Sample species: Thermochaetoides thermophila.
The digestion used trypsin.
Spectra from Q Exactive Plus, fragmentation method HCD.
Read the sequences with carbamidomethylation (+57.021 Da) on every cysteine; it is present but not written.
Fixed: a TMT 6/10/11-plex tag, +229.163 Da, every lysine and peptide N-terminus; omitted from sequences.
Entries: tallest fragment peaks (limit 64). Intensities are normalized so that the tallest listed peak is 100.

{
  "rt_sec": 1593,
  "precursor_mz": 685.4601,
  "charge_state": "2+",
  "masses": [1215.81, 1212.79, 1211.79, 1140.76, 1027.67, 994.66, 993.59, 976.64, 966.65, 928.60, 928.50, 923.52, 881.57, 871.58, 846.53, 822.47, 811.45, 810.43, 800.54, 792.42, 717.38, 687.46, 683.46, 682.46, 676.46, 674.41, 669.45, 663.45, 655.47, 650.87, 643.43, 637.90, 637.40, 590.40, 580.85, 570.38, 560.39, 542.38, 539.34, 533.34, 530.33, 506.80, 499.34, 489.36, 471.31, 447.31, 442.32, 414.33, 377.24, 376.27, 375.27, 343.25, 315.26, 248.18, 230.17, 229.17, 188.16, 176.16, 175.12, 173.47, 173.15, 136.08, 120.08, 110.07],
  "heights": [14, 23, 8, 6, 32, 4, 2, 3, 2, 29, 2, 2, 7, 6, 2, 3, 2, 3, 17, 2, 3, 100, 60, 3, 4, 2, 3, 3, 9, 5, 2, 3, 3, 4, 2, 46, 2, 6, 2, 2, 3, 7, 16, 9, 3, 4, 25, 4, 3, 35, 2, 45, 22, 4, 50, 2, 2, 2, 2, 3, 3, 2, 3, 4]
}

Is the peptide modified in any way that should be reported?
No, none to report.

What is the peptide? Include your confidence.
1) IVGALPTIK, high

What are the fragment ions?
230.17: intact tag; 315.26: a1; 343.25: b1; 376.27: y1; 414.33: a2; 442.32: b2; 489.36: y2; 499.34: b3; 542.38: a4; 570.38: b4; 590.40: y3; 655.47: a5; 669.45: y4-H2O; 676.46: p-H2O 2+; 683.46: b5; 687.46: y4; 800.54: y5; 871.58: y6; 881.57: b7; 928.60: y7; 976.64: b8-H2O; 1027.67: y8